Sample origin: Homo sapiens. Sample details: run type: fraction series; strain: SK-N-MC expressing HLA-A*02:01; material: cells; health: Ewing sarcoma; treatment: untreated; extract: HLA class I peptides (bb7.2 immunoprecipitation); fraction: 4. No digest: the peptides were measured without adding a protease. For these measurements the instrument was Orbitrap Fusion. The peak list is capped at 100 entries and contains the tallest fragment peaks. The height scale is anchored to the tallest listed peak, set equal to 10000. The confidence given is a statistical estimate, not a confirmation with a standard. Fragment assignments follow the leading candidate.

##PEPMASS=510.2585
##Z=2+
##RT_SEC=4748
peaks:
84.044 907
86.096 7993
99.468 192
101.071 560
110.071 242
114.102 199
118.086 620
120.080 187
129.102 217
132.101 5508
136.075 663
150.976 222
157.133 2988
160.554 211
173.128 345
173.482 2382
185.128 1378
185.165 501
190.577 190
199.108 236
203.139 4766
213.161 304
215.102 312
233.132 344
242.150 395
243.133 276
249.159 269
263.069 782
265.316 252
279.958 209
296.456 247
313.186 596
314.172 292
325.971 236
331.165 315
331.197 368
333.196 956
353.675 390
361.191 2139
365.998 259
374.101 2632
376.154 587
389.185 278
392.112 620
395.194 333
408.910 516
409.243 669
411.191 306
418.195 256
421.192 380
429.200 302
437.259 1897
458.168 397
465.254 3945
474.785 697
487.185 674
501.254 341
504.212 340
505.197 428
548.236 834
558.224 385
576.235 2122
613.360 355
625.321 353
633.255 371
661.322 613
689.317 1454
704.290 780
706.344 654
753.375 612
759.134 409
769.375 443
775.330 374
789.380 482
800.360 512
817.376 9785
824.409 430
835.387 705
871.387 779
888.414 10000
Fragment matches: 132.101 = y1; 203.139 = y2; 331.197 = y3; 706.344 = y6; 835.387 = y7; 185.128 = b2; 314.172 = b3; 429.200 = b4; 576.235 = b5; 689.317 = b6; 817.376 = b7; 888.414 = b8; 313.186 = y3-H2O; 411.191 = b4-H2O; 558.224 = b5-H2O; 625.321 = b6-CH4SO; 753.375 = b7-CH4SO; 824.409 = b8-CH4SO; 871.387 = b8-NH3; 157.133 = a2; 548.236 = a5; 661.322 = a6; 789.380 = a7; 501.254 = precursor-H2O 2+; 242.150 = int LQ; 243.133 = int LE; 263.069 = int DM(+15.99); 374.101 = int EDM(+15.99)-H2O; 376.154 = int DM(+15.99)L; 389.185 = int M(+15.99)LQ; 392.112 = int EDM(+15.99); 504.212 = int DM(+15.99)LQ; 505.197 = int LEDM(+15.99); 84.044 = immonium E-H2O; 86.096 = immonium L/I; 101.071 = immonium Q
Possible peptides:
#1 ALEDM(+15.99)LQAL | 99%
PTMs: oxidation on M5; Calculated mass: 1018.5005 Da; Error: +1.9 ppm; Share of listed intensity explained: 71%; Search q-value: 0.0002; Taxon: Homo sapiens; Residues whose order the peaks leave open: A1-L2